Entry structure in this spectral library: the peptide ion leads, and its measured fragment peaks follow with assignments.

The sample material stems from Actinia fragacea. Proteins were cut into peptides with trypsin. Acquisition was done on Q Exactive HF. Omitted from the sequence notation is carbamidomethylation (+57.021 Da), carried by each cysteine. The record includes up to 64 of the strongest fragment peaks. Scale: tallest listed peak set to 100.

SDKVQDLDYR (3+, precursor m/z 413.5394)
101.071:8% [immonium Q],
102.055:9%,
106.032:7%,
110.071:23%,
113.071:5%,
115.050:6%,
116.070:6%,
117.066:9%,
120.081:26%,
123.117:6%,
126.055:6%,
129.102:71%,
130.086:14%,
136.075:100% [immonium Y],
140.143:18%,
145.060:10%,
147.112:31%,
157.061:14%,
157.108:5% [y1-H2O],
158.092:9% [y1-NH3],
175.071:8% [a2],
175.119:38% [y1],
183.148:7%,
186.123:5%,
187.144:14%,
193.097:5%,
197.128:13%,
201.123:9%,
202.082:7%,
203.066:11% [b2],
204.133:15%,
215.138:7%,
221.092:9%,
226.118:7%,
234.144:10%,
244.165:7%,
251.102:8%,
300.154:8%,
301.186:5%,
307.186:7%,
321.154:5% [y2-NH3],
331.160:7% [b3],
338.181:86% [y2],
351.201:10%,
397.208:8%,
404.177:9%,
430.228:10% [b4],
442.190:5%,
443.246:6%,
453.206:31% [y3],
491.244:8%,
492.246:15%,
525.301:18%,
539.281:6%,
566.294:14% [y4],
581.376:5%,
605.329:11%,
613.364:10%,
661.350:15%,
662.351:41%,
673.310:13% [b6],
681.321:26% [y5],
809.375:9% [y6],
908.440:6% [y7]
Probability correct: 0.99

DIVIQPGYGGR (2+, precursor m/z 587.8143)
101.071:14% [immonium Q],
102.055:9%,
110.071:9%,
120.081:28%,
126.055:12%,
129.102:25%,
130.086:8%,
136.075:30% [immonium Y],
143.118:9%,
145.097:28%,
147.112:14%,
158.092:8% [y1-NH3],
173.092:36%,
175.119:33% [y1],
185.092:14%,
185.164:17%,
199.180:8%,
201.123:47% [a2],
213.086:34%,
213.159:12%,
215.139:27%,
227.175:19%,
228.134:14%,
229.092:8%,
229.118:78% [b2],
242.149:8%,
245.076:9%,
262.150:61%,
272.159:9%,
294.180:12%,
310.138:10%,
312.154:10%,
328.186:46% [b3],
342.128:29%,
383.192:11%,
439.181:13%,
461.203:8%,
471.219:13%,
488.245:43%,
489.197:9%,
516.289:8%,
525.302:19%,
539.244:43%,
580.318:15%,
606.297:100% [y6],
636.862:8%,
660.334:9%,
680.376:38%,
687.295:10%,
705.367:11%,
716.340:9%,
717.329:12% [y7-NH3],
734.356:33% [y7],
736.358:42%,
744.896:36%,
745.398:41%,
794.431:34%,
847.445:36% [y8],
865.401:51%,
906.443:8%,
913.391:10%,
946.509:19% [y9],
980.428:65%,
1077.482:90%
Probability correct: 0.99

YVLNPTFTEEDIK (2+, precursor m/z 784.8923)
110.071:9%,
119.081:12%,
120.081:59% [immonium F],
129.102:12% [y1-H2O],
136.075:66% [immonium Y],
147.112:13% [y1],
165.102:26%,
175.118:9%,
183.112:10%,
185.164:14% [int. VL-CO],
199.107:7% [int. PT],
200.139:15% [int. LN-CO],
211.107:9%,
213.159:11% [int. VL],
228.134:19% [int. LN],
230.113:30%,
233.164:7%,
235.107:13%,
235.143:90% [a2],
242.149:7%,
248.160:7%,
253.093:8%,
259.106:8%,
260.197:16% [y2],
261.159:12%,
263.102:9%,
263.138:82% [b2],
276.133:58%,
343.196:11%,
368.119:7%,
376.221:14% [b3],
434.221:11%,
445.243:9%,
475.164:7% [int. TEED],
493.166:14%,
540.264:16% [y9^2],
541.168:10%,
557.162:8%,
563.262:11%,
633.305:7% [y5],
686.399:22%,
734.354:23% [y6],
752.840:11%,
759.379:9%,
820.334:24%,
823.382:8%,
881.420:17% [y7],
906.430:17%,
964.510:9%,
982.473:16% [y8],
1009.540:8%,
1012.521:24%,
1013.506:13%,
1051.489:12%,
1061.513:6% [y9-H2O],
1079.524:100% [y9],
1115.552:7%,
1162.532:10%,
1179.542:10%,
1193.571:27% [y10],
1194.559:13% [b10],
1228.630:14%,
1292.629:10%,
1306.652:28% [y11]
Probability correct: 0.99

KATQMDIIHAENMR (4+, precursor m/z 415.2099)
101.071:10% [immonium Q],
104.053:47% [immonium M],
110.071:64% [immonium H],
115.050:7%,
120.081:54%,
127.086:8%,
129.102:30%,
130.086:15%,
136.075:9%,
147.112:20%,
157.060:10%,
157.133:23%,
166.060:11%,
171.149:11%,
175.118:10% [y1],
183.112:8% [b2-NH3],
185.055:8%,
185.127:10%,
185.164:95%,
186.123:9%,
199.143:23%,
199.180:10%,
200.139:14% [b2],
201.122:32%,
202.081:16%,
209.103:10%,
210.787:16%,
213.159:25%,
217.154:28%,
229.117:32%,
243.133:13%,
247.074:7%,
251.149:21%,
258.144:10%,
270.144:10%,
276.155:23%,
298.212:11%,
318.213:17%,
342.201:18% [int. DII],
344.975:11%,
375.223:20%,
379.173:71% [y6^2],
394.207:11%,
397.255:7%,
411.234:7% [b4-H2O],
412.217:17% [b4-NH3],
420.199:10% [y3],
429.243:14% [b4],
435.713:21% [y7^2],
455.260:30%,
488.306:12%,
549.244:20% [y4],
549.771:19% [y9^2],
585.764:7%,
599.337:16%,
616.374:12%,
617.347:100%,
620.279:72% [y5],
624.381:7%,
716.342:7%,
716.415:70%,
757.337:61% [y6],
870.417:13% [y7],
927.478:7%
Probability correct: 0.99

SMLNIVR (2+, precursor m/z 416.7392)
101.071:2%,
102.055:2%,
104.053:6% [immonium M],
110.071:3%,
112.087:1% [immonium R-NH3],
120.081:4%,
129.102:3%,
133.043:1%,
136.075:18%,
141.102:3%,
143.081:78%,
147.112:3%,
158.092:3% [y1-NH3],
169.097:2%,
169.133:2%,
171.076:3%,
173.128:4%,
175.118:23% [y1],
183.112:2%,
183.149:3%,
191.084:60% [a2],
197.128:2%,
200.139:4% [int. LN-CO],
201.123:4%,
207.112:12%,
210.833:2%,
211.143:4%,
217.136:6% [int. ML-CO],
219.079:27% [b2],
228.133:11% [int. LN],
233.164:2%,
235.107:4%,
244.165:12%,
245.131:2% [int. ML],
257.160:6% [y2-NH3],
274.187:9% [y2],
282.107:1%,
282.181:2%,
288.202:2%,
321.155:3%,
327.202:2% [int. NIV],
332.163:2% [b3],
337.093:2%,
338.181:2%,
341.218:5% [int. LNI],
370.244:2% [y3-NH3],
374.213:3%,
382.256:5%,
387.270:11% [y3],
395.264:1%,
440.286:5% [int. LNIV],
484.285:6% [y4-NH3],
485.249:9%,
487.297:2%,
501.312:53% [y4],
512.282:3%,
553.368:3%,
597.369:4% [y5-NH3],
598.331:13%,
614.396:100% [y5],
625.365:2%,
666.453:3%,
745.438:3% [y6],
761.394:2%
Probability correct: 0.99